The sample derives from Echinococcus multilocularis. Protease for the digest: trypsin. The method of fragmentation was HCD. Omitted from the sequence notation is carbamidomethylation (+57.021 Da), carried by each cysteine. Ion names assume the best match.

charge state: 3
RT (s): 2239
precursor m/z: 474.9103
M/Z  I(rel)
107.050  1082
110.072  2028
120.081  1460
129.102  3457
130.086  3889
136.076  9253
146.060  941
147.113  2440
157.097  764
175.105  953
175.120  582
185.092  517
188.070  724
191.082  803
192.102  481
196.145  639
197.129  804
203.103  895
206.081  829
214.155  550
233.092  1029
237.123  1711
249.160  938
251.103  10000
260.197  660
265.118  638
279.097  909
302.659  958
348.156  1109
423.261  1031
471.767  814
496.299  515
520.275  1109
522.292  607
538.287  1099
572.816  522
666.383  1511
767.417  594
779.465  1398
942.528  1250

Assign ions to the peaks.
y_1-H2O at 129.102 | y_1-NH3 at 130.086 | Y immonium at 136.076 | y_1 at 147.113 | internal-TT-H2O at 185.092 | internal-TT at 203.103 | internal-YT-CO at 237.123 | a_2 at 251.103 | y_2 at 260.197 | internal-YT at 265.118 | b_2 at 279.097 | y_3 at 423.261 | y_7(2+) at 471.767 | y_4-H2O at 520.275 | y_8(2+) at 522.292 | y_4 at 538.287 | y_9(2+) at 572.816 | y_5 at 666.383 | y_6 at 779.465 | y_7 at 942.528

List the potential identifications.
DYTTYLKDYLK
Posterior probability: 0.99
Other possibilities: nothing close

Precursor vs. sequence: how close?
The expected m/z is 474.9099, making the error +0.9 ppm.

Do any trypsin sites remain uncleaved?
1 (after K7).

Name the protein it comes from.
Translationally controlled tumor protein (EmuJ_000058000, A0A087VXE6), residues 115 to 125.

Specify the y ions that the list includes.
y1, y2, y3, y4, y5, y6, y7, y8 and y9.